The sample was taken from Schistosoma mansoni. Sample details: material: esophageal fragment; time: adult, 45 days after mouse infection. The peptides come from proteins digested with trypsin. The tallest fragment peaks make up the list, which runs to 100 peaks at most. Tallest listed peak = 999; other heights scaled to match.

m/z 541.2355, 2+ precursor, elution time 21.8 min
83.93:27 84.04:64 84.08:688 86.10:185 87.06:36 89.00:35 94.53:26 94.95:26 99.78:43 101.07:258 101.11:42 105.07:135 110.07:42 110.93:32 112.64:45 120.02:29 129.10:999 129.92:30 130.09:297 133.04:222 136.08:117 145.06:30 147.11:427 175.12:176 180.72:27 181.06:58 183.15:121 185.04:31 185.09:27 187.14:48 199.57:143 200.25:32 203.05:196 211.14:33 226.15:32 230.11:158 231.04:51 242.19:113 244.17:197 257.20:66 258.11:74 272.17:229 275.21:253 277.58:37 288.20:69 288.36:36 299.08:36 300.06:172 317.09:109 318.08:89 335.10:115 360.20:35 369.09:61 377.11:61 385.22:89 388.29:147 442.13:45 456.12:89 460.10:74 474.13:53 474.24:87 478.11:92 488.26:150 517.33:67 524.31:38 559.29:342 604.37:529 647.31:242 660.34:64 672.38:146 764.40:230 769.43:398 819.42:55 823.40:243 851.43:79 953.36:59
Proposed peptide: C(+39.99)SSC(+57.02)SELKK (75%); anything else (25%)
Observed mass: 1080.456 Da
Peak identities: E-H2O immonium 84.04, K-NH3 immonium 84.08, L/I immonium 86.10, K immonium 101.11, y1-H2O 129.10, y1-NH3 130.09, C(cam) immonium 133.04, y1 147.11, a2 203.05, b2 231.04, y2-H2O 257.20, y2 275.21, b3-H2O 300.06, internal SSC(+57.02)-H2O 317.09, b3 318.08, internal SSC(+57.02) 335.10, internal C(+57.02)SE 377.11, y3 388.29, b4-H2O 460.10, b4 478.11, y4 517.33, y5 604.37, y6 764.40, y7 851.43